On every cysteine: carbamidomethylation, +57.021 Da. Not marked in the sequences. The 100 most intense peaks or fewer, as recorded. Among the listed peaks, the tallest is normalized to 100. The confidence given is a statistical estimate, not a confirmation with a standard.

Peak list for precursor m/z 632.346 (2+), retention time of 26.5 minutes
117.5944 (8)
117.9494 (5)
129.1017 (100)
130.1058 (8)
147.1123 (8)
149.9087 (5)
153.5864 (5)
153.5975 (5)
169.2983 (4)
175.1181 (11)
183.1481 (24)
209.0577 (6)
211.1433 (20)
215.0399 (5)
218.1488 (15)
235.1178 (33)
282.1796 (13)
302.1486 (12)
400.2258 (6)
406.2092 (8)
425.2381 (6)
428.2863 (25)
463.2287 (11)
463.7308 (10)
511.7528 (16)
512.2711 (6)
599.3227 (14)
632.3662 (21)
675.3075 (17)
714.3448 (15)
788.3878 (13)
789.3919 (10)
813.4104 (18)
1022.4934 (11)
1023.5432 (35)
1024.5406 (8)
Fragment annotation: y1-H2O at 129.10; y1-H2O isotope at 130.11; y1 at 147.11; y3 at 406.21; y8++ at 463.23; y8++ isotope at 463.73; y9++ at 511.75; y6 at 675.31; y7 at 788.39; y7 isotope at 789.39; y9 at 1022.49
Candidate sequences:
#1 KIPHIGPDMQK	very high, 99%
Chemical formula: C56H94N16O15S | Backbone bonds with an ion: 6 of 10 | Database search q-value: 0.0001 | Protein match: 1-deoxy-D-xylulose-5-phosphate synthase (dxs, A0A0K2G973) | Organism: Nitrospira moscoviensis
Probable second peptide in the scan: LKPLVDAQPGAR/2 at m/z 632.87, with y1 at 175.12; y4 at 400.23; y6 at 599.32; y7 at 714.34; y8 at 813.41; y10 at 1023.54

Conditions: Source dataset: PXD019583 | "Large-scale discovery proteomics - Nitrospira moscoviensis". The sample was prepared from Nitrospira moscoviensis. Recorded for this sample: run type: fraction series; strain: M-1; genome: NZ_CP011801.1; material: cells; medium: NOB mineral salts medium with nitrite; setting: membrane bioreactor, steady state; extract: soluble protein fraction, high pH reversed-phase fractionated; fraction: high pH fraction 4. The peptides come from proteins digested with trypsin. Measurements were performed with Q Exactive as the instrument.